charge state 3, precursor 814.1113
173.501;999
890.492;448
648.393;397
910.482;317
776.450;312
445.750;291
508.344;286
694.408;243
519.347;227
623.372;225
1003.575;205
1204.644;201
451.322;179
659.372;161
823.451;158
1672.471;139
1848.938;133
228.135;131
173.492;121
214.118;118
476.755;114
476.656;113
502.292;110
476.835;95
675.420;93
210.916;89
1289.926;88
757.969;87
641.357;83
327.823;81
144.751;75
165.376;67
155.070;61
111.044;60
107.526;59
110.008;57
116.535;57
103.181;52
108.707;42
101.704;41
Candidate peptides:
1) [TMTpro]-TIEQNLSNINVSEADGK[TMTpro]	almost certain, 99%
PTMs: a TMTpro tag on the N-terminus and a TMTpro tag on K17; Calculated mass: 2439.3102 Da; Precursor error: +0.8 ppm; Explained intensity: 51%; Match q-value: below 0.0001; Protein match: Condensin complex subunit 2 (Ncaph, Q8C156); Residues: 216-232; Order not fixed by the main ion series: T1-I2, S7-N8, I9-V11
Ion assignments: int. NV at 214.118, int. NL at 228.135, y1 at 451.322, y2 at 508.344, b2 at 519.347, y3 at 623.372, b3 at 648.393, y4 at 694.408, b4 at 776.450, y5 at 823.451, b5 at 890.492, y6 at 910.482, b6 at 1003.575, b8 at 1204.644

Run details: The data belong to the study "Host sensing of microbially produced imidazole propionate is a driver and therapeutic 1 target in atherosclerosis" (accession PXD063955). Species: Mus musculus. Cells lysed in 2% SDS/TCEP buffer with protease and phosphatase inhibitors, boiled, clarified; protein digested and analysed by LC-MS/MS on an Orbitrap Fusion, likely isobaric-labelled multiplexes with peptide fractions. Digestion was done with trypsin. Acquisition: HCD on Orbitrap Fusion.